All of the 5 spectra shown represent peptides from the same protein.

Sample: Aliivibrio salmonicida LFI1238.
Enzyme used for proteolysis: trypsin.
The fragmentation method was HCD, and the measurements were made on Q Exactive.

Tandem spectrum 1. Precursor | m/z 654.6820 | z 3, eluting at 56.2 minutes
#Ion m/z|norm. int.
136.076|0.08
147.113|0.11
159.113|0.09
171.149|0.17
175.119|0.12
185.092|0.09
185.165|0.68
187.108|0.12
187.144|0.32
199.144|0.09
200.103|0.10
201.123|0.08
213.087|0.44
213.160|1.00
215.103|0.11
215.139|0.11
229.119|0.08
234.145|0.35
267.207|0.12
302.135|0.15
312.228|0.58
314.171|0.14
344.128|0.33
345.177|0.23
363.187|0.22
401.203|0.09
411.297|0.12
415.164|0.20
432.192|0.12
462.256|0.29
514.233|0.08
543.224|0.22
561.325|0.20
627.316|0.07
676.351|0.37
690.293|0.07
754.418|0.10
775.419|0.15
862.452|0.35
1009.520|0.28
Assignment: VLVVPDMAQFSVDVVESK
Assignment confidence: near certain
Identified fragments: 213.160: b2; 185.165: a2; 312.228: b3; 213.087: int. PD; 676.351: y6; 862.452: y8; 234.145: y2; 344.128: int. PDM; 462.256: y4; 1009.520: y9; 345.177: y3-H2O; 363.187: y3; 543.224: int. PDMAQ; 561.325: y5; 415.164: int. PDMA; 171.149: int. VV-CO; 775.419: y7; 302.135: int. SVD; 314.171: int. VDV; 411.297: b4; 187.108: int. SV; 215.103: int. VD; 147.113: y1; 200.103: int. AQ; 754.418: b7; 159.113: int. SV-CO; 199.144: int. VV; 185.092: int. PD-CO; 401.203: int. SVDV; 201.123: int. VE-CO; 229.119: int. VE; 690.293: int. PDMAQF

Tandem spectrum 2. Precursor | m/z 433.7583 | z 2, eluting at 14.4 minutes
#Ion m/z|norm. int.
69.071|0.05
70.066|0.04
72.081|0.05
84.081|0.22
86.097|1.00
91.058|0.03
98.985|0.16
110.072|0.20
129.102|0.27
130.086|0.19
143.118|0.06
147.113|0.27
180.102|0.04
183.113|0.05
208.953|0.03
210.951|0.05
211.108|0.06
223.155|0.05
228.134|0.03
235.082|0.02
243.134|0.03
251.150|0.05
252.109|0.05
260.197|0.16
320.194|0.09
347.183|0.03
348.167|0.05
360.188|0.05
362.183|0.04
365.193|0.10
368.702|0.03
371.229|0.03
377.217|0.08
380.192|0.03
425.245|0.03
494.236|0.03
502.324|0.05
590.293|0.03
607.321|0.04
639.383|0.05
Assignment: INHIELK
Assignment confidence: near certain
Identified fragments: 86.097: immonium L/I; 147.113: y1; 129.102: y1-H2O; 84.081: immonium K-NH3; 110.072: immonium H; 130.086: y1-NH3; 260.197: y2; 365.193: b3; 320.194: y5^2+; 377.217: y6^2+; 211.108: b2-NH3; 348.167: b3-NH3; 502.324: y4; 223.155: int. HI-CO; 252.109: int. NH; 251.150: int. HI; 639.383: y5; 607.321: b5; 362.183: int. HIE-H2O; 228.134: b2; 368.702: y6-NH3^2+; 371.229: y3-H2O; 494.236: int. NHIE; 380.192: int. HIE; 347.183: b3-H2O; 243.134: int. IE; 425.245: prec-NH3^2+; 590.293: b5-NH3

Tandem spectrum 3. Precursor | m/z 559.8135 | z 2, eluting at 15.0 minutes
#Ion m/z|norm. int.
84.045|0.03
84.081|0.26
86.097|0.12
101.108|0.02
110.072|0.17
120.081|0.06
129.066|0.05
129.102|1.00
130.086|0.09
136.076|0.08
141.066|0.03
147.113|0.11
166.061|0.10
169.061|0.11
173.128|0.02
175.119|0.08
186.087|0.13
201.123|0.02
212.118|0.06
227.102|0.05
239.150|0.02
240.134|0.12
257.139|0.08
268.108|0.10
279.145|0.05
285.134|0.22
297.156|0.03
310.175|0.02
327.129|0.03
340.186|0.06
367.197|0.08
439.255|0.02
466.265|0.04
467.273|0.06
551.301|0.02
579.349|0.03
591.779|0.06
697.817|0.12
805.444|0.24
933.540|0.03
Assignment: GQKPELVGYK
Assignment confidence: near certain
Identified fragments: 129.102: y1-H2O; 84.081: immonium K-NH3; 805.444: y7; 186.087: b2; 86.097: immonium L/I; 147.113: y1; 169.061: b2-NH3; 130.086: y1-NH3; 136.076: immonium Y; 367.197: y3; 340.186: int. PEL; 467.273: y8^2+; 466.265: y4; 933.540: y8; 84.045: immonium E-H2O; 297.156: b3-NH3; 579.349: y5; 101.108: immonium K; 551.301: prec-NH3^2+; 439.255: int. PELV; 310.175: y2

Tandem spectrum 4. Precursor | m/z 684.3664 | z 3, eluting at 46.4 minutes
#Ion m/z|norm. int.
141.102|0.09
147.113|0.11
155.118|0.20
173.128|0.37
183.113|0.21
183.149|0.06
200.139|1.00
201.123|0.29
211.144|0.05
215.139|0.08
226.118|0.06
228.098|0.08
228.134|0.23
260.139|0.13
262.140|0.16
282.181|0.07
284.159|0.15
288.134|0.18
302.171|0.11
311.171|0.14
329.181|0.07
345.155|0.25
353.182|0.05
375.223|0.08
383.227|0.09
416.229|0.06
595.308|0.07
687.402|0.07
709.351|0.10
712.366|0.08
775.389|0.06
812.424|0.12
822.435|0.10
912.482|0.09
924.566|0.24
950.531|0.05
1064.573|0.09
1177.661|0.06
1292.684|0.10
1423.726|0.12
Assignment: NITVTVMDLNKLNGYLDK
Assignment confidence: near certain
Identified fragments: 200.139: a2; 173.128: int. TV-CO; 201.123: int. TV; 228.134: b2; 183.113: int. TV-H2O; 262.140: y2; 284.159: int. TVT-H2O; 311.171: b3-H2O; 812.424: y14^2+; 1423.726: y12; 302.171: int. TVT; 147.113: y1; 822.435: y7; 709.351: y6; 1292.684: y11; 1064.573: y9; 912.482: y16^2+; 215.139: int. IT; 375.223: y3; 712.366: y12^2+; 595.308: y5; 329.181: b3; 1177.661: y10; 950.531: y8

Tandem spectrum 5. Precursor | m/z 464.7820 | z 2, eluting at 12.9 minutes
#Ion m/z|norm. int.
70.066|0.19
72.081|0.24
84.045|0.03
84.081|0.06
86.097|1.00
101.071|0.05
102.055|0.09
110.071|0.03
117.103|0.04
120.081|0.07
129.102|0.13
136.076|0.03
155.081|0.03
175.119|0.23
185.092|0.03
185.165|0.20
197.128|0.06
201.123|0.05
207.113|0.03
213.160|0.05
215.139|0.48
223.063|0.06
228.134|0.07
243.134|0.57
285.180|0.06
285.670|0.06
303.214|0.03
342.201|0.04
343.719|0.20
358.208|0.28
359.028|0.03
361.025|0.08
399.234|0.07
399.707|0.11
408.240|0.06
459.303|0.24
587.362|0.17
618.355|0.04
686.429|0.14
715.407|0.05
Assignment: LEVQGVKR
Assignment confidence: near certain
Identified fragments: 86.097: immonium L/I; 243.134: b2; 215.139: a2; 72.081: immonium V; 459.303: y4; 175.119: y1; 343.719: y6^2+; 587.362: y5; 686.429: y6; 102.055: immonium E; 399.234: y7-H2O^2+; 228.134: int. VQ; 408.240: y7^2+; 285.670: y5-NH3^2+; 84.081: immonium K-NH3; 101.071: immonium Q; 342.201: b3; 84.045: immonium E-H2O; 303.214: y2

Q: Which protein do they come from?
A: Exported protein (VSAL_I2545, B6EKP9).

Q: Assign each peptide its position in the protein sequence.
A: VLVVPDMAQFSVDVVESK (36-53), LEVQGVKR (74-81), GQKPELVGYK (100-109), NITVTVMDLNKLNGYLDK (113-130), INHIELK (139-145).

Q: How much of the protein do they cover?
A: Of 231 residues, they cover 61 (26%).